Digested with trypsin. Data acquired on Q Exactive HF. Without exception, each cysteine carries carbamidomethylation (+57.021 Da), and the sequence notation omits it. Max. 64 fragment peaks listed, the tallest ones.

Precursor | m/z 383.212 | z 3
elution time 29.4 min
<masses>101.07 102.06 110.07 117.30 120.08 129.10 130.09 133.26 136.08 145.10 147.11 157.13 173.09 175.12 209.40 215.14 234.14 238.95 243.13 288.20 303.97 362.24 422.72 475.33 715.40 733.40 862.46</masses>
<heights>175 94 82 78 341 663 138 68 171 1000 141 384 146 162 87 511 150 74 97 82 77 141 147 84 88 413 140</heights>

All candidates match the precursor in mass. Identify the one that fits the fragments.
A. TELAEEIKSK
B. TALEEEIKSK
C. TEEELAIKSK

Result: B, TALEEEIKSK. Series b and y, matched ions: 5 for A, 7 for B and 4 for C.

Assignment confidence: 0.99
Peak assignments: imm. E at 102.06, y1-H2O at 129.10, y1-NH3 at 130.09, a2 at 145.10, y1 at 147.11, b2 at 173.09, internal LE-CO at 215.14, y2 at 234.14, internal LE at 243.13, y3 at 362.24, y7-H2O 2+ at 422.72, y4 at 475.33, y6-H2O at 715.40, y6 at 733.40, y7 at 862.46